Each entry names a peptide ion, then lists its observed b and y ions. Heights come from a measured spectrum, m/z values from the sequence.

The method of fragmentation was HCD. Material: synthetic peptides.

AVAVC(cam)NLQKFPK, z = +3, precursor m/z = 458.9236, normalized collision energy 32
m/z: 147.11; Int: 210 (y1)
m/z: 171.11; Int: 979 (b2)
m/z: 242.15; Int: 130 (b3)
m/z: 244.17; Int: 999 (y2)
m/z: 380.74; Int: 10 (y6^2)
m/z: 391.23; Int: 340 (y3)
m/z: 437.76; Int: 30 (y7^2)
m/z: 517.78; Int: 869 (y8^2)
m/z: 519.33; Int: 170 (y4)
m/z: 567.31; Int: 390 (y9^2)
m/z: 602.83; Int: 849 (y10^2)
m/z: 647.39; Int: 180 (y5)
m/z: 652.36; Int: 50 (y11^2)
m/z: 760.47; Int: 160 (y6)
m/z: 874.51; Int: 270 (y7)
m/z: 1034.55; Int: 420 (y8)
m/z: 1133.61; Int: 10 (y9)

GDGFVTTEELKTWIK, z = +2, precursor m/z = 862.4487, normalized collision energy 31
m/z: 147.11; Int: 410 (y1)
m/z: 173.06; Int: 50 (b2)
m/z: 230.08; Int: 659 (b3)
m/z: 260.20; Int: 290 (y2)
m/z: 377.15; Int: 969 (b4)
m/z: 446.28; Int: 160 (y3)
m/z: 476.21; Int: 210 (b5)
m/z: 547.32; Int: 310 (y4)
m/z: 577.26; Int: 100 (b6)
m/z: 624.85; Int: 230 (y10^2)
m/z: 674.38; Int: 150 (y11^2)
m/z: 675.42; Int: 250 (y5)
m/z: 747.91; Int: 70 (y12^2)
m/z: 788.50; Int: 150 (y6)
m/z: 807.35; Int: 70 (b8)
m/z: 917.55; Int: 170 (y7)
m/z: 1046.59; Int: 310 (y8)
m/z: 1147.64; Int: 420 (y9)
m/z: 1248.68; Int: 999 (y10)
m/z: 1278.62; Int: 120 (b12)
m/z: 1347.75; Int: 240 (y11)

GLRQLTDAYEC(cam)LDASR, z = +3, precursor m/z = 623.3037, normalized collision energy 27
m/z: 175.12; Int: 40 (y1)
m/z: 262.15; Int: 50 (y2)
m/z: 333.19; Int: 250 (y3)
m/z: 361.17; Int: 160 (y6^2)
m/z: 392.72; Int: 40 (b7^2)
m/z: 425.69; Int: 50 (y7^2)
m/z: 428.24; Int: 220 (b8^2)
m/z: 448.22; Int: 609 (y4)
m/z: 507.22; Int: 140 (y8^2)
m/z: 509.77; Int: 140 (b9^2)
m/z: 561.30; Int: 460 (y5)
m/z: 568.36; Int: 100 (b5)
m/z: 574.29; Int: 120 (b10^2)
m/z: 669.40; Int: 100 (b6)
m/z: 721.33; Int: 999 (y6)
m/z: 784.43; Int: 360 (b7)
m/z: 850.37; Int: 809 (y7)
m/z: 855.47; Int: 879 (b8)
m/z: 1013.44; Int: 260 (y8)
m/z: 1018.53; Int: 370 (b9)
m/z: 1084.47; Int: 30 (y9)
m/z: 1147.57; Int: 280 (b10)
m/z: 1199.50; Int: 40 (y10)
m/z: 1307.60; Int: 30 (b11)

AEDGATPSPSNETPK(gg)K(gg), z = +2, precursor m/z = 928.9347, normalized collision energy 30
m/z: 201.09; Int: 70 (b2)
m/z: 261.16; Int: 210 (y1)
m/z: 316.11; Int: 70 (b3)
m/z: 373.14; Int: 70 (b4)
m/z: 444.17; Int: 130 (b5)
m/z: 503.29; Int: 50 (y2)
m/z: 545.22; Int: 250 (b6)
m/z: 600.35; Int: 919 (y3)
m/z: 656.83; Int: 130 (y10^2)
m/z: 701.39; Int: 140 (y4)
m/z: 707.35; Int: 150 (y11^2)
m/z: 729.30; Int: 40 (b8)
m/z: 1128.56; Int: 390 (y8)
m/z: 1257.52; Int: 50 (b13)
m/z: 1312.65; Int: 999 (y10)
m/z: 1413.70; Int: 130 (y11)
m/z: 1596.71; Int: 60 (b15)

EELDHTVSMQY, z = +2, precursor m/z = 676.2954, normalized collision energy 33
m/z: 182.08; Int: 669 (y1)
m/z: 259.09; Int: 999 (b2)
m/z: 310.14; Int: 130 (y2)
m/z: 372.18; Int: 70 (b3)
m/z: 441.18; Int: 20 (y3)
m/z: 487.20; Int: 10 (b4)
m/z: 624.26; Int: 120 (b5)
m/z: 725.31; Int: 230 (b6)
m/z: 824.38; Int: 180 (b7)
m/z: 865.39; Int: 50 (y7)
m/z: 911.41; Int: 330 (b8)
m/z: 1042.45; Int: 80 (b9)
m/z: 1170.51; Int: 50 (b10)

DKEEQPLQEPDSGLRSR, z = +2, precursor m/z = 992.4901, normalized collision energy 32
m/z: 175.12; Int: 90 (y1)
m/z: 244.13; Int: 60 (b2)
m/z: 262.15; Int: 70 (y2)
m/z: 373.17; Int: 70 (b3)
m/z: 418.25; Int: 20 (y3)
m/z: 444.24; Int: 20 (y8^2)
m/z: 502.21; Int: 80 (b4)
m/z: 588.36; Int: 20 (y5)
m/z: 630.27; Int: 100 (b5)
m/z: 675.39; Int: 589 (y6)
m/z: 677.86; Int: 220 (y12^2)
m/z: 727.33; Int: 20 (b6)
m/z: 741.89; Int: 210 (y13^2)
m/z: 806.41; Int: 210 (y14^2)
m/z: 840.41; Int: 50 (b7)
m/z: 861.92; Int: 30 (b15^2)
m/z: 870.93; Int: 80 (y15^2)
m/z: 887.47; Int: 240 (y8)
m/z: 905.43; Int: 20 (b16^2)
m/z: 934.98; Int: 999 (y16^2)
m/z: 968.47; Int: 50 (b8)
m/z: 1016.51; Int: 40 (y9)
m/z: 1097.51; Int: 90 (b9)
m/z: 1144.57; Int: 20 (y10)
m/z: 1194.56; Int: 30 (b10)
m/z: 1309.59; Int: 90 (b11)
m/z: 1354.71; Int: 70 (y12)

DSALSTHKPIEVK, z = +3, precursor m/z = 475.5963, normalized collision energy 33
m/z: 147.11; Int: 480 (y1)
m/z: 203.07; Int: 529 (b2)
m/z: 246.18; Int: 769 (y2)
m/z: 274.10; Int: 180 (b3)
m/z: 293.18; Int: 80 (y5^2)
m/z: 375.22; Int: 120 (y3)
m/z: 387.19; Int: 20 (b4)
m/z: 425.76; Int: 340 (y7^2)
m/z: 476.28; Int: 270 (y8^2)
m/z: 488.31; Int: 50 (y4)
m/z: 519.80; Int: 939 (y9^2)
m/z: 576.34; Int: 999 (y10^2)
m/z: 585.36; Int: 789 (y5)
m/z: 611.86; Int: 969 (y11^2)
m/z: 655.38; Int: 170 (y12^2)
m/z: 713.46; Int: 280 (y6)
m/z: 850.51; Int: 120 (y7)
m/z: 951.56; Int: 50 (y8)
m/z: 1038.59; Int: 100 (y9)